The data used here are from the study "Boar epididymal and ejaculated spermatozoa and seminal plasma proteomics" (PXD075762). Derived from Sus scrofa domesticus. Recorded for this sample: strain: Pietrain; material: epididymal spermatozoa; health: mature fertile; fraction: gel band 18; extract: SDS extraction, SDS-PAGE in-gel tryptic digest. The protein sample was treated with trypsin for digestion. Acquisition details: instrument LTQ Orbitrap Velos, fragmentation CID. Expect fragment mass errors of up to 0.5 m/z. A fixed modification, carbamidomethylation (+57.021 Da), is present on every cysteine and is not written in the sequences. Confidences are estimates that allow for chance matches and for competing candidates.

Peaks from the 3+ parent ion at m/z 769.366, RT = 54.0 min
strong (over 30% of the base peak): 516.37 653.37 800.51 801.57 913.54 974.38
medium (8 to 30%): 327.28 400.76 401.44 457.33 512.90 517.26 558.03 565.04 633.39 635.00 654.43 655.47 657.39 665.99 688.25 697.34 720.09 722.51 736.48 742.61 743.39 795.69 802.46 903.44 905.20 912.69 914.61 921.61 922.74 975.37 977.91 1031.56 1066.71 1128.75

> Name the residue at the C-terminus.
Arginine, symbol R.

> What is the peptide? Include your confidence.
#1 LSCRPCEAGM(+15.99)SQLFHDLLR [0.99]

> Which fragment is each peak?
327.28 y_5^2; 400.76 y_6^2; 401.44 y_3; 457.33 y_7^2; 516.37 y_4; 565.04 y_9^2; 633.39 b_11^2; 653.37 y_5; 654.43 y_5+i; 697.34 b_12^2; 800.51 y_6; 801.57 y_6+i; 903.44 b_7; 913.54 y_7; 914.61 y_7+i; 974.38 b_8; 975.37 b_8+i; 1031.56 b_9; 1066.71 b_18^2; 1128.75 y_9

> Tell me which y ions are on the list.
y3, y4, y5, y6, y7 and y9.

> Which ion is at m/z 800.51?
The peak at m/z 800.51 is the ion y_6, which here means the last 6 residues (FHDLLR), charge 1+.

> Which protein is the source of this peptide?
Uncharacterized protein (A0A8D1DL90), residues 227 to 245; number of other genes with the same peptide: 4.

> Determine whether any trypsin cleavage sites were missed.
Missed cleavages: none.